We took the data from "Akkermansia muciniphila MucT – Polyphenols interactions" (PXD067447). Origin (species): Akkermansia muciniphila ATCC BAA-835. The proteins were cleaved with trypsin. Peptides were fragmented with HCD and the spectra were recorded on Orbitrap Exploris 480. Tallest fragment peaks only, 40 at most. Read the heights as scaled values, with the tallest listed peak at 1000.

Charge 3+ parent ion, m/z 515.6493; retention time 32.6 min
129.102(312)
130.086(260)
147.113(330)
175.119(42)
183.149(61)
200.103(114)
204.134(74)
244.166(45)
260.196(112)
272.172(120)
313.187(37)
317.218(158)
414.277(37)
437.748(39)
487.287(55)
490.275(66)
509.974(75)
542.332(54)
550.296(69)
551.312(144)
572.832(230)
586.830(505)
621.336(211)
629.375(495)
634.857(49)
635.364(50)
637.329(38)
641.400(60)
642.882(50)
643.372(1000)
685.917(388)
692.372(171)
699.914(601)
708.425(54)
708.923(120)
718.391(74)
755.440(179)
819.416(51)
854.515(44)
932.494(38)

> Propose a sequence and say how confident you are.
1) RLGYLDRVQALLK (0.99)

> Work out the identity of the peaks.
- y1-H2O, 129.10
- y1-NH3, 130.09
- y1, 147.11
- QA internal, 200.10
- y2, 260.20
- QAL internal, 313.19
- y7++, 414.28
- b7++, 437.75
- b8++, 487.29
- b4, 490.28
- parent-NH3+++, 509.97
- b9++, 551.31
- b10++, 586.83
- y11-H2O++, 629.38
- b11-NH3++, 634.86
- b11-NH3++ isotope, 635.36
- b11++, 643.37
- y12-H2O++, 685.92
- b12++, 699.91
- b6, 718.39

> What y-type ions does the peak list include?
y1, y2 and y7.

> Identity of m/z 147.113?
The peak at m/z 147.113 comes from y1, that is, the last residue (K), charge 1+.

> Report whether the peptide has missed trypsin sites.
Cleavage was missed after R1 and R7, for a total of 2.

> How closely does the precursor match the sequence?
Against the calculated m/z of 515.6472, the error is +4.0 ppm.